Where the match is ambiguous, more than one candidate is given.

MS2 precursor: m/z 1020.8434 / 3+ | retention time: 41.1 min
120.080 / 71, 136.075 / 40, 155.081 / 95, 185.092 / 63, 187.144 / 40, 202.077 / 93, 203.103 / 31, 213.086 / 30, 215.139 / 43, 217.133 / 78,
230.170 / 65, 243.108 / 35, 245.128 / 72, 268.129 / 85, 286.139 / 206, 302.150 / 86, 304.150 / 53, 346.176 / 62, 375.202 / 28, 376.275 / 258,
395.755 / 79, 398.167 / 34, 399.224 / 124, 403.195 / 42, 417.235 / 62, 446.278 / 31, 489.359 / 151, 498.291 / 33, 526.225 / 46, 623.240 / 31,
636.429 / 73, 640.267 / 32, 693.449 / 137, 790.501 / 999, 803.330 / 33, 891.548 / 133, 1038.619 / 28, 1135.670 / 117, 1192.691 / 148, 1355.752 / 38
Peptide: TTTIVSFSNDPDANQNYGPFTPGFIK[TMT6plex]
How sure: 0.99
Also possible: none
Modifications: a TMT 6/10/11-plex tag on K26
Precursor mass error: +0.1 ppm
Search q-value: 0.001
Ions assigned:
imm. F: 120.080
imm. Y: 136.075
int(GP): 155.081
b2-H2O: 185.092
int(TI-CO): 187.144
b2: 203.103
int(DP): 213.086
int(TI): 215.139
int(PF-CO): 217.133
cleaved tag: 230.170
int(NQ): 243.108
int(PF): 245.128
b3-H2O: 286.139
int(GPF): 302.150
b3: 304.150
int(PFT): 346.176
y1: 376.275
y5^2: 395.755
int(PDAN): 398.167
b4-H2O: 399.224
int(GPFT): 403.195
b4: 417.235
y6^2: 446.278
y2: 489.359
b5-H2O: 498.291
int(PDANQ): 526.225
y3: 636.429
int(PDANQN): 640.267
y4: 693.449
y5: 790.501
y6: 891.548
y7: 1038.619
y8: 1135.670
y9: 1192.691
y10: 1355.752

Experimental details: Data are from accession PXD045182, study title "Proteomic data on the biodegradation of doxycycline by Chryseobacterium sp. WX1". Biological source: Chryseobacterium sp. P567. Conditions of this sample: strain: WX1; material: cells; time: 24 h; medium: doxycycline degradation medium. Protein cleavage by trypsin. Instrument: Orbitrap Exploris 480 (fragmentation by HCD).